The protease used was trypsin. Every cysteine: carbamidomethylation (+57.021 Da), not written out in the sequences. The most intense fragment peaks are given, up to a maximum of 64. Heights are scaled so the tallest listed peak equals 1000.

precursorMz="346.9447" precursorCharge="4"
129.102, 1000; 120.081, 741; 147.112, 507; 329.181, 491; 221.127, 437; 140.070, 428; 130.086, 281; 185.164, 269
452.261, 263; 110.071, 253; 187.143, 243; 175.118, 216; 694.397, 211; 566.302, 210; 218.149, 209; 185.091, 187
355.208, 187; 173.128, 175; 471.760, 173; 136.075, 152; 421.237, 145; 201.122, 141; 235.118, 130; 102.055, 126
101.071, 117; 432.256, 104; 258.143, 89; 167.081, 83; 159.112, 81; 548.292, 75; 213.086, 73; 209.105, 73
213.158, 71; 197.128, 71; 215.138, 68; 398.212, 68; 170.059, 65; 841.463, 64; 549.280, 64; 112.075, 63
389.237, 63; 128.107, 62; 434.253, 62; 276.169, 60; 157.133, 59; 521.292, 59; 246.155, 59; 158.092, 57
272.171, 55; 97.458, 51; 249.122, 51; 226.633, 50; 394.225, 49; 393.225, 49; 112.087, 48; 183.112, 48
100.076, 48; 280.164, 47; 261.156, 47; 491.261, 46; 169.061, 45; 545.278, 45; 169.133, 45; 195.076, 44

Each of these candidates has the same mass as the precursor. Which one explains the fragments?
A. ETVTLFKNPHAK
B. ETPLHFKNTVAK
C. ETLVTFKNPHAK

C, ETLVTFKNPHAK.

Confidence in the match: 99%
Annotated peaks: 147.112 = y1, 218.149 = y2, 355.208 = y3, 452.261 = y4, 226.633 = y4++, 566.302 = y5, 694.397 = y6, 841.463 = y7, 421.237 = y7++, 471.760 = y8++, 521.292 = y9++, 129.102 = y1-H2O, 130.086 = y1-NH3, 201.122 = y2-NH3, 434.253 = y4-H2O, 549.280 = y5-NH3, 213.086 = b2-H2O, 102.055 = a1, 491.261 = internal-TFKN, 110.071 = imm(H), 120.081 = imm(F)